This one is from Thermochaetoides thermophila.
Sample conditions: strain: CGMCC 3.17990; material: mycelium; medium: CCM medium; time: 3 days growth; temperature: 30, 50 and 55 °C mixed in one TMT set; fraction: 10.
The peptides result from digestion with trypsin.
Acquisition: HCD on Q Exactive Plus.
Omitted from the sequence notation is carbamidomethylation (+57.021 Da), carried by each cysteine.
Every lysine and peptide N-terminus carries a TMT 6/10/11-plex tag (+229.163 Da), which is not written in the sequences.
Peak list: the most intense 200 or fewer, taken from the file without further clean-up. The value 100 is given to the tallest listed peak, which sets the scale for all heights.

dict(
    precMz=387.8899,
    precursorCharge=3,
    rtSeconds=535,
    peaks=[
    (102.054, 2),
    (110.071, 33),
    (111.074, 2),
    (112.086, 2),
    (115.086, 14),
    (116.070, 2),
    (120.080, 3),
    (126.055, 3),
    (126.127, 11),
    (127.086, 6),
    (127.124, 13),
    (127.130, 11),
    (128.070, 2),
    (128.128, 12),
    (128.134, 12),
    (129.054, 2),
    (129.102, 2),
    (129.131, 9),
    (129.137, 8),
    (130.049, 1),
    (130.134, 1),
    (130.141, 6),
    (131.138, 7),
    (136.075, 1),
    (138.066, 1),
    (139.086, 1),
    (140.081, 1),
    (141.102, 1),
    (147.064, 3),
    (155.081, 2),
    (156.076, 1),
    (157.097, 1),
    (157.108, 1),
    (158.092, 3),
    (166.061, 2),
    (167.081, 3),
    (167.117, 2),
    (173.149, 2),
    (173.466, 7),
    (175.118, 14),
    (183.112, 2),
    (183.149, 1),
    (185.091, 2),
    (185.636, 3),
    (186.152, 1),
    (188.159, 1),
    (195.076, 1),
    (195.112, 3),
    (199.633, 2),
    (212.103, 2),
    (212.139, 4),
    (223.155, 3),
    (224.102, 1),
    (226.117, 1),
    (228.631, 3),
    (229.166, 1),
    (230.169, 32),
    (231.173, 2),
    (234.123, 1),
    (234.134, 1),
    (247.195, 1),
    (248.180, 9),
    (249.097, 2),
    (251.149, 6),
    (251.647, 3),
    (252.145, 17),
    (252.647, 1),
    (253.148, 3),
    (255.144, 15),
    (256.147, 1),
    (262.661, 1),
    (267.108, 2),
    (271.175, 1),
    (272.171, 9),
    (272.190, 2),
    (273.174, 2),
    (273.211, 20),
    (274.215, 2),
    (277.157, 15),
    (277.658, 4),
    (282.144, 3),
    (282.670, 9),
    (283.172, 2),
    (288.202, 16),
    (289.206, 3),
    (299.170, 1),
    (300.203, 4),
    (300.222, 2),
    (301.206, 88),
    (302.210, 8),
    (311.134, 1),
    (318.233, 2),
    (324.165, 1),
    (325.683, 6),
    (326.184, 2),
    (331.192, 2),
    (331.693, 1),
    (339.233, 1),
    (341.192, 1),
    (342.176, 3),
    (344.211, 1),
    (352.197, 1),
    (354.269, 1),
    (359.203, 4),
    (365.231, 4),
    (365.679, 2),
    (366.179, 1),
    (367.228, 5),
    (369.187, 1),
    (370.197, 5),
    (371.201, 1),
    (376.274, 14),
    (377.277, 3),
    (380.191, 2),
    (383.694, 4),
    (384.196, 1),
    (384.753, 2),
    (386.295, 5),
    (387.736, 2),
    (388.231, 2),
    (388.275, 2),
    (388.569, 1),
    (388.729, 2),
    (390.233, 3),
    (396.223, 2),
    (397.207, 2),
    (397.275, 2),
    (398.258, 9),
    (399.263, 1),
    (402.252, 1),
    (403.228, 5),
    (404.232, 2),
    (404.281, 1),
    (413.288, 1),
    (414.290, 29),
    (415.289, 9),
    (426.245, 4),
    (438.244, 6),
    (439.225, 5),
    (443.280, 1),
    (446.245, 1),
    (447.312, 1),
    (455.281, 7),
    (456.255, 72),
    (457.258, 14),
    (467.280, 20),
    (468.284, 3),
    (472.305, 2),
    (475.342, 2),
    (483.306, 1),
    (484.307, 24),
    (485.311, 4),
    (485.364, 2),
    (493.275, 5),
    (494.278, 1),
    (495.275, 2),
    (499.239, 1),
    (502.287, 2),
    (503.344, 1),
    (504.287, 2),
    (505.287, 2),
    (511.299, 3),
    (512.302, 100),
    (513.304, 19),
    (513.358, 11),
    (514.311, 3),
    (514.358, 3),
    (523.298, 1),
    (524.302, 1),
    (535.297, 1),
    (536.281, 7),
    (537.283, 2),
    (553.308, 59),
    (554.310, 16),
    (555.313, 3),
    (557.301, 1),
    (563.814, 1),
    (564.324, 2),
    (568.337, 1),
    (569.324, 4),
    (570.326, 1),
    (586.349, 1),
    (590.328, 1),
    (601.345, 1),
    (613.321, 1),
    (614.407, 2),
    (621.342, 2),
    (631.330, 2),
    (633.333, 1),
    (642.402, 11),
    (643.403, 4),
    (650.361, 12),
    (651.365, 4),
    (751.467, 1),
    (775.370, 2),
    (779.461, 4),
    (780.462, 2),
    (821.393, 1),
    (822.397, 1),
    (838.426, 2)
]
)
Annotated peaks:
y1+ +R	175.118
y2+ +P	272.171
y3+ +S	359.203
y4+ +P	456.255
y4++	228.631
y5+ +P	553.308
y5++	277.157
y6+ +P	650.361
y6++	325.683
b1+ +A	301.206
b2+ +P	398.258
b3+ +N	512.302
y1-H2O+	157.108
y1-NH3+	158.092
y2-NH3+	255.144
y3-H2O+	341.192
y3-NH3+	342.176
y4-H2O+	438.244
y4-NH3+	439.225
y5-H2O+	535.297
y5-NH3+	536.281
y6-NH3+	633.333
b3-NH3+	495.275
a1+	273.211
a3+	484.307
internal-PS-CO	157.097
internal-PS-H2O	167.081
internal-PP-CO	167.117
internal-PS	185.091
internal-PP	195.112
internal-PN	212.103
internal-PPS	282.144
Imm-R-NH3	112.086
intact tag	230.169
reporter	126.127
reporter	127.124
reporter	127.130
reporter	128.128
reporter	128.134
reporter	129.131
reporter	129.137
reporter	130.134
reporter	130.141
reporter	131.138
intact tag 13C	231.173
y2-NH3+ 13C	256.147
y2+ 13C	273.174
a1+ 13C	274.215
y5++ 13C	277.658
b1+ 13C	302.210
y6++ 13C	326.184
b2+ 13C	399.263
y4+ 13C	457.258
a3+ 13C	485.311
b3+ 13C	513.304
b3+ 13C2	514.311
y5-NH3+ 13C	537.283
y5+ 13C	554.310
y5+ 13C2	555.313
y6+ 13C	651.365
Leading candidate: APNPPPSPR [confident]
Precursor mass error: -2.3 ppm; Cleavages seen: 8 of 8; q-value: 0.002; Protein: DUF8035 domain-containing protein (CTHT_0014550, G0S1R6); Location: 150-158